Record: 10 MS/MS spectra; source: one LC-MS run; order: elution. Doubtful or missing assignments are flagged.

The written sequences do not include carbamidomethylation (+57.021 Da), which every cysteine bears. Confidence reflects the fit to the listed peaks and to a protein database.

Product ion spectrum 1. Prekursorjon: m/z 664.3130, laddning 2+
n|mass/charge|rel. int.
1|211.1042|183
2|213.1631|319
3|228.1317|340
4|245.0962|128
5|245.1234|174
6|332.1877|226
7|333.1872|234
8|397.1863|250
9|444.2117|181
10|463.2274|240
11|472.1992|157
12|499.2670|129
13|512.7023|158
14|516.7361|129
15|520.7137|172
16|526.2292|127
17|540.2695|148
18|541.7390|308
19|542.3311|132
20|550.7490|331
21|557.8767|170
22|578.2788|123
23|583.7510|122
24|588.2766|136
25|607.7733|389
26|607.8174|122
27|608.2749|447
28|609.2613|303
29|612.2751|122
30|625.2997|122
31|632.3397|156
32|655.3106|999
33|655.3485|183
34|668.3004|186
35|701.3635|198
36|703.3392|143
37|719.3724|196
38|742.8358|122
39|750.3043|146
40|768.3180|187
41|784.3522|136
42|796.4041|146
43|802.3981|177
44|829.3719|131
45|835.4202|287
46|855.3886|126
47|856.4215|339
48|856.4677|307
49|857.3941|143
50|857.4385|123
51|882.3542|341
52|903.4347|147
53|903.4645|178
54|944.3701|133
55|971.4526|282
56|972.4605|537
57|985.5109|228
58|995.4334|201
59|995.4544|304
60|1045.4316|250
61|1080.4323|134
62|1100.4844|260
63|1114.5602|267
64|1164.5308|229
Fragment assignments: 333.1872 -> y2+ | 632.3397 -> y5+ | 719.3724 -> y6+ | 856.4215 -> y7+ | 971.4526 -> y8+ | 1100.4844 -> y9+ | 550.7490 -> y9++ | 607.7733 -> y10++ | 228.1317 -> b2+ | 472.1992 -> b4+ | 609.2613 -> b5+ | 882.3542 -> b8+ | 995.4334 -> b9+ | 701.3635 -> y6-H2O+ | 541.7390 -> y9-H2O++ | 211.1042 -> b2-NH3+ | 655.3106 -> precursor-H2O++ | 608.2749 -> y10++ 13C
Best match: LNEN[+0.9840]HSGELWK, high, 99%

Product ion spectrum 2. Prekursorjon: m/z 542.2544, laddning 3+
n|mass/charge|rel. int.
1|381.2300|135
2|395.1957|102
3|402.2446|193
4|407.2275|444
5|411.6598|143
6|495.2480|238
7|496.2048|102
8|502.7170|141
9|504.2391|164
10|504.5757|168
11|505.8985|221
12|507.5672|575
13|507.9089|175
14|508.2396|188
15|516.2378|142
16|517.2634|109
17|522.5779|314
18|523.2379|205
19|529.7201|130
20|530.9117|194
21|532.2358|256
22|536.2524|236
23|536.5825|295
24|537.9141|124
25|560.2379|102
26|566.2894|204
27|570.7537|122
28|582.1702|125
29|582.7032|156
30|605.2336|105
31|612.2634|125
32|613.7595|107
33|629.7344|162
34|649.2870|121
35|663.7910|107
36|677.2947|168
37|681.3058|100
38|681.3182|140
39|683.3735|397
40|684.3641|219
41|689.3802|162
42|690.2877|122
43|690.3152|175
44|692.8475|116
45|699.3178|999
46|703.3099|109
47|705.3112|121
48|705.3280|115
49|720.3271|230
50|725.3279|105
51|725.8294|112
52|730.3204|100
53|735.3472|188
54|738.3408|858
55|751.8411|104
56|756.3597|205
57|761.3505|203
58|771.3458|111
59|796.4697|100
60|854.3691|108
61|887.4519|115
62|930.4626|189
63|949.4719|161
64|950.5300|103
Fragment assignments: no ion series assigned
Best match: not identified

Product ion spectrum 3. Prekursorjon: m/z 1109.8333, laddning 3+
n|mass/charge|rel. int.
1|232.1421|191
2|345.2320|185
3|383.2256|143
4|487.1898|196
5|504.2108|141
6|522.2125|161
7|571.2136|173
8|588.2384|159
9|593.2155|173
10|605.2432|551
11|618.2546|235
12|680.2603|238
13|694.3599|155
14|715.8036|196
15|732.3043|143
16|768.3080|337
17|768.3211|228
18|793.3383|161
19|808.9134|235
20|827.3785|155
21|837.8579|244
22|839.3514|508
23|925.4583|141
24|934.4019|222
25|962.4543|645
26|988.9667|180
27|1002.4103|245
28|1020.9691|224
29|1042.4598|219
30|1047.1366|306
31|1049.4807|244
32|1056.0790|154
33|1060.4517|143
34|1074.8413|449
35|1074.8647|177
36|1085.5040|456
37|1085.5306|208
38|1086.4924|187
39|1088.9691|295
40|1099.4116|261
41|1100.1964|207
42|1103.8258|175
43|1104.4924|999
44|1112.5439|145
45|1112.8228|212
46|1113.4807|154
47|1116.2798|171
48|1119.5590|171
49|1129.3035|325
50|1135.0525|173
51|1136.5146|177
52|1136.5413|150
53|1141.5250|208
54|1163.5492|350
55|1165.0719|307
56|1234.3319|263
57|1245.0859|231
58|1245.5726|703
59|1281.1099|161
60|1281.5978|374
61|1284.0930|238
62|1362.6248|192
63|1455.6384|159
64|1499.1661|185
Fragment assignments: 232.1421 -> y2+ | 345.2320 -> y3+ | 694.3599 -> y6+ | 1049.4807 -> y9+ | 1136.5146 -> y10+ | 808.9134 -> y14++ | 962.4543 -> y17++ | 1085.5040 -> y19++ | 1135.0525 -> y20++ | 1163.5492 -> y21++ | 1245.0859 -> y22++ | 504.2108 -> b6+ | 605.2432 -> b7+ | 768.3211 -> b8+ | 839.3514 -> b9+ | 1002.4103 -> b10+ | 934.4019 -> b18++ | 487.1898 -> b6-NH3+ | 588.2384 -> b7-NH3+ | 1103.8258 -> precursor-H2O+++
Best match: STGSGNTYAYGVMDSGYRPNLSPEEAYDLGR, fairly high, 90%

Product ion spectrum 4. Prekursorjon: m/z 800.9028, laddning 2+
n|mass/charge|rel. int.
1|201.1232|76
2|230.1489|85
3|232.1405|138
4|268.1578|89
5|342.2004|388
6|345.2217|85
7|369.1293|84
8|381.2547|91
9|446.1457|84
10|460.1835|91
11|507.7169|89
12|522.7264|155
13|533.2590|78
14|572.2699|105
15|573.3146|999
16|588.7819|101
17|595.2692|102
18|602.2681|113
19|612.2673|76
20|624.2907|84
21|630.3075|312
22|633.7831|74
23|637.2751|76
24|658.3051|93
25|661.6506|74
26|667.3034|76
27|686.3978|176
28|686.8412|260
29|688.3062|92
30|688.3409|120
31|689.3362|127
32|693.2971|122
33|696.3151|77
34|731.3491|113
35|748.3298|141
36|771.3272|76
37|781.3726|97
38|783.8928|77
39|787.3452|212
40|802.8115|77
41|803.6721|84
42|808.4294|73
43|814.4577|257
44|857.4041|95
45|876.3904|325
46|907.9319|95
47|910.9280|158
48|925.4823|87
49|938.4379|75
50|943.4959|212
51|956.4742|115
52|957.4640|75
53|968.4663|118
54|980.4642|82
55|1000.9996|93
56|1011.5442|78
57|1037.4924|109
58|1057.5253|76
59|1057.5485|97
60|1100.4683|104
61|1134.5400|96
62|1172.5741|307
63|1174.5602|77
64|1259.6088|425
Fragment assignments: 232.1405 -> y2+ | 345.2217 -> y3+ | 573.3146 -> y5+ | 686.3978 -> y6+ | 814.4577 -> y7+ | 943.4959 -> y8+ | 1057.5485 -> y9+ | 1172.5741 -> y10+ | 1259.6088 -> y11+ | 630.3075 -> y11++ | 686.8412 -> y12++ | 342.2004 -> b3+ | 658.3051 -> b6+ | 787.3452 -> b7+ | 925.4823 -> y8-H2O+ | 201.1232 -> a2+
Best match: DLISN[+0.9840]NEQLPMLGR, fairly high, 95%; alternatively DLISNN[+0.9840]EQLPMLGR, very low, 5%
The site of the modification is ambiguous.

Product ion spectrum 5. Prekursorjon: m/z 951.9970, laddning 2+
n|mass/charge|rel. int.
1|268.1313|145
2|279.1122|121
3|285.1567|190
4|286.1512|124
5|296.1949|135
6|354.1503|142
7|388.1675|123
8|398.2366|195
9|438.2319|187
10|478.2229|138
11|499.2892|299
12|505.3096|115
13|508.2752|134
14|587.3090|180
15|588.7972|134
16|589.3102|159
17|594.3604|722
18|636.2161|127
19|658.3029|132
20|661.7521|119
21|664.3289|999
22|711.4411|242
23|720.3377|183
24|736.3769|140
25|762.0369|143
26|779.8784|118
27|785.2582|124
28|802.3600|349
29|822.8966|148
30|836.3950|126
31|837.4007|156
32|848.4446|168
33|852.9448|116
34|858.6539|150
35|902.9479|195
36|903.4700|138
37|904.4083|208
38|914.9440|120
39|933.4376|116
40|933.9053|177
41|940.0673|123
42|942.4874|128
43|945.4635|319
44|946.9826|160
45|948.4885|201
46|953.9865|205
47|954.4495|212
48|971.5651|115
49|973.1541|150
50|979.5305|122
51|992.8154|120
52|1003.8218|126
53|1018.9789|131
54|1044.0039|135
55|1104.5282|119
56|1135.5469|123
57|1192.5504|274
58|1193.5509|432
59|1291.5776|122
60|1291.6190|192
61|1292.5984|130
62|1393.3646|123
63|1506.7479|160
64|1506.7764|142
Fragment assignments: 438.2319 -> y3+ | 664.3289 -> y5+ | 848.4446 -> y7+ | 1192.5504 -> y10+ | 1291.6190 -> y11+ | 285.1567 -> b3+ | 398.2366 -> b4+ | 499.2892 -> b5+ | 711.4411 -> b7+ | 945.4635 -> y8-NH3+ | 268.1313 -> b3-NH3+ | 594.3604 -> b6-H2O+
Best match: NAVLTLVDDNLAPEYQK, high, 99%

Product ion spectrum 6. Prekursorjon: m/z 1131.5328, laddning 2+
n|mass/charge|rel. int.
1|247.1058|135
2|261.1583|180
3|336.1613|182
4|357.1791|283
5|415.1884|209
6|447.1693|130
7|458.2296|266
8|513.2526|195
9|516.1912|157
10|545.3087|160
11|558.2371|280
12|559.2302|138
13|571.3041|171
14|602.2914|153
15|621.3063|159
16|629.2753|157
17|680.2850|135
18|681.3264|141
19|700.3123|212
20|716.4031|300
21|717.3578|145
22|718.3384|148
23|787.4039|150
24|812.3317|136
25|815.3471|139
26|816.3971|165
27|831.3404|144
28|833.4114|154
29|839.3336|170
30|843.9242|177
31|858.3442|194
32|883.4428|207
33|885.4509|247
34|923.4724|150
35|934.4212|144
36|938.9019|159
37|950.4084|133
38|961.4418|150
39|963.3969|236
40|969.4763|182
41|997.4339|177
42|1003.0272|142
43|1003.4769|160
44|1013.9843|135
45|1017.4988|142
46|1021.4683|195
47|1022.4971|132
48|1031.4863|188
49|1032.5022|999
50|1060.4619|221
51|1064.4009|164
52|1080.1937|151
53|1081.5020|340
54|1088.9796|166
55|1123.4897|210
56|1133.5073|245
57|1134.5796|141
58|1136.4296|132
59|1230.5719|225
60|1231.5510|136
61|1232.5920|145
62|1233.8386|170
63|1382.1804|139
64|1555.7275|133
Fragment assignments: 602.2914 -> y6+ | 963.3969 -> y9+ | 1133.5073 -> y11+ | 1230.5719 -> y12+ | 571.3041 -> b5+ | 1032.5022 -> b9+
Best match: LTEQVFNEAPGISCNPVQGAM, medium, 70%

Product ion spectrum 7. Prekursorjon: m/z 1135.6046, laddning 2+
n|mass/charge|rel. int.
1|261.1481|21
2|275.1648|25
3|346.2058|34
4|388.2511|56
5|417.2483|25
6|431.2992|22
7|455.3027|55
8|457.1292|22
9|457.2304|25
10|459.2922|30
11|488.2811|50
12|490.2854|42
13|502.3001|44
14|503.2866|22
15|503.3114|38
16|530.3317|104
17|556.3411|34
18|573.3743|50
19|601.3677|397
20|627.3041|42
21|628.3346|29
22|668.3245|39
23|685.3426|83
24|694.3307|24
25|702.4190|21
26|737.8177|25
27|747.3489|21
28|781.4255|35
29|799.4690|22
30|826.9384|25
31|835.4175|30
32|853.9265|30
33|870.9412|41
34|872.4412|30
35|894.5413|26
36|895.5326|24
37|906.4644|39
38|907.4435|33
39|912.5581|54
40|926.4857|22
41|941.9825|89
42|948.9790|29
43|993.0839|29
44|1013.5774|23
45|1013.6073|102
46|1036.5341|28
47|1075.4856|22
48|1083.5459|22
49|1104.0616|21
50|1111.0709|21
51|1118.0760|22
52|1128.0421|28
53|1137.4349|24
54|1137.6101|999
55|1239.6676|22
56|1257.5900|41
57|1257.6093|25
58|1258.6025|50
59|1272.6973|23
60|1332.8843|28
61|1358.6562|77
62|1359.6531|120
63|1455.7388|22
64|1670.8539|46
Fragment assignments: 503.2866 -> y4+ | 747.3489 -> y6+ | 1257.6093 -> y11+ | 1358.6562 -> y12+ | 835.4175 -> y15++ | 870.9412 -> y16++ | 906.4644 -> y17++ | 1036.5341 -> y19++ | 346.2058 -> b3+ | 459.2922 -> b4+ | 530.3317 -> b5+ | 601.3677 -> b6+ | 799.4690 -> b8+ | 912.5581 -> b9+ | 1013.6073 -> b10+ | 894.5413 -> b9-H2O+ | 431.2992 -> a4+ | 573.3743 -> a6+ | 1359.6531 -> y12+ 13C
Best match: VVFIAAPTITPGLNEDESLQR, high, 99%

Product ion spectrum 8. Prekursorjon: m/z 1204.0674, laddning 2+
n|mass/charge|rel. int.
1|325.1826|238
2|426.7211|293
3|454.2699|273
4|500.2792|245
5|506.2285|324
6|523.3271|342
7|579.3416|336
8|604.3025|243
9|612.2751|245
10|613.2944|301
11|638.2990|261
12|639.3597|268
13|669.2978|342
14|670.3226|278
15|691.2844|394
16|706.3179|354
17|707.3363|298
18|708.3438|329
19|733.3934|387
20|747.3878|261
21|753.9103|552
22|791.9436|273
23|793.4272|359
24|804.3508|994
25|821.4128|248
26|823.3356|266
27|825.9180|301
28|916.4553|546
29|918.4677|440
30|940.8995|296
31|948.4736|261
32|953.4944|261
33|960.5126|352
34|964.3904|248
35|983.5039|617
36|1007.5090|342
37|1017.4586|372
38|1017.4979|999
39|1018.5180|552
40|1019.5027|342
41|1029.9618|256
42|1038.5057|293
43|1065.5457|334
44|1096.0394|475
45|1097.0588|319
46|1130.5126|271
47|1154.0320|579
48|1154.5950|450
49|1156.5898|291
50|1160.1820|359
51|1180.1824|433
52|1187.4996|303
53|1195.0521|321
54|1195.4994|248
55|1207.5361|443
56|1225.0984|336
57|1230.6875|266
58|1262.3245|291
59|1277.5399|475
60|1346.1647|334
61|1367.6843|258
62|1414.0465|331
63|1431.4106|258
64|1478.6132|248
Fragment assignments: 706.3179 -> y6+ | 916.4553 -> y8+ | 1017.4979 -> y9+ | 691.2844 -> b6+ | 804.3508 -> b7+ | 964.3904 -> b8+ | 1277.5399 -> b11+ | 1195.0521 -> precursor-H2O++
Best match: SSEVCQLCLEALTPLAEQCAK, medium, 80%

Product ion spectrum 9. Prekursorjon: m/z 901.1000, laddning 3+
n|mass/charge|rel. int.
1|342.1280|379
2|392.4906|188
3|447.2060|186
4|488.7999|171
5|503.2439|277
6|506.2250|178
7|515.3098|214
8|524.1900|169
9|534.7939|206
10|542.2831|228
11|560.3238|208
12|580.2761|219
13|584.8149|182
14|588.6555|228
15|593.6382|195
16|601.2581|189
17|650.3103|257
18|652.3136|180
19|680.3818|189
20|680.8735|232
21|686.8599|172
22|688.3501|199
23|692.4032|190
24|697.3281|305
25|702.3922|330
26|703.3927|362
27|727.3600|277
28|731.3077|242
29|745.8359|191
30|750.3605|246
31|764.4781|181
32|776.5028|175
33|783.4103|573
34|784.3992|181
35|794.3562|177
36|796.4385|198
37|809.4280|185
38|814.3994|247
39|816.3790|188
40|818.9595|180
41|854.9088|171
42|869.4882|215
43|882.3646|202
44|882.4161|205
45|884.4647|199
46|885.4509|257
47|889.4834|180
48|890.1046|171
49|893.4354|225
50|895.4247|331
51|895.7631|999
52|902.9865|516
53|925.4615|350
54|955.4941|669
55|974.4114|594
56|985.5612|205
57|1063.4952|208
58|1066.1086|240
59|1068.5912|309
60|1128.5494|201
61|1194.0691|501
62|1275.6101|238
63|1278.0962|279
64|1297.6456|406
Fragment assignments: 783.4103 -> y7+ | 884.4647 -> y8+ | 955.4941 -> y9+ | 534.7939 -> y10++ | 447.2060 -> b3+ | 688.3501 -> b5+ | 542.2831 -> b4-H2O+ | 895.4247 -> precursor-NH3+++ | 895.7631 -> precursor-NH3+++ 13C
Best match: WLM[+15.9949]LQNDEPEDFVIATGEVHSVR, medium, 75%; alternatively W[+15.9949]LMLQNDEPEDFVIATGEVHSVR, very low, 15%
The site of the modification is ambiguous.

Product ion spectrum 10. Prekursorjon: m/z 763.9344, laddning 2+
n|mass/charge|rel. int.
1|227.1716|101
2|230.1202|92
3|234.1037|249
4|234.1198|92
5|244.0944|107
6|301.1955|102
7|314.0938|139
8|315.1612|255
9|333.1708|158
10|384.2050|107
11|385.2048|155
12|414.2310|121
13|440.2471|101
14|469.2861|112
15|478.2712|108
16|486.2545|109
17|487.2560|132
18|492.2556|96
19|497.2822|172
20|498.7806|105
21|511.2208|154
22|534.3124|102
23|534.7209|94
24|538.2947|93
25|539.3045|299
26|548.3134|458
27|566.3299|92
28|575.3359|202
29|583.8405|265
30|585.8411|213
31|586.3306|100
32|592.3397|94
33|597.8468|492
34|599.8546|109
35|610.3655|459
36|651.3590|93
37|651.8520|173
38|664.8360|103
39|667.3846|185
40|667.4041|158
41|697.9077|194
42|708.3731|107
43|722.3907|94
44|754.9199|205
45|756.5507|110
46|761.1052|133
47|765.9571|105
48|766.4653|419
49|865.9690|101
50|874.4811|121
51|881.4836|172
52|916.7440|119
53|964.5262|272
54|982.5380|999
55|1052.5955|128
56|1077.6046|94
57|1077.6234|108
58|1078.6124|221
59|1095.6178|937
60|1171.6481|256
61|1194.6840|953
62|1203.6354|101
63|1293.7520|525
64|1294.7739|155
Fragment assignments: 333.1708 -> y3+ | 384.2050 -> b3+ | 497.2822 -> b4+ | 610.3655 -> b5+ | 667.3846 -> b6+ | 766.4653 -> b7+ | 881.4836 -> b8+ | 982.5380 -> b9+ | 1095.6178 -> b10+ | 548.3134 -> b10++ | 1194.6840 -> b11+ | 597.8468 -> b11++ | 1293.7520 -> b12+ | 697.9077 -> b13++ | 315.1612 -> y3-H2O+ | 414.2310 -> y4-H2O+ | 964.5262 -> b9-H2O+ | 1077.6046 -> b10-H2O+ | 539.3045 -> b10-H2O++ | 754.9199 -> precursor-H2O++ | 385.2048 -> internal LGVD
Best match: VFHLLGVDTLVVTN, high, 99%

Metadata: Source organism: Homo sapiens. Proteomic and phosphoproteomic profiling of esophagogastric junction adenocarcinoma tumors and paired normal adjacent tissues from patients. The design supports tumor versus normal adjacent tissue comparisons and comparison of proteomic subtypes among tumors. Recorded for this sample: material: esophagogastric junction tissue. Protease: trypsin. Instrument | autoflex.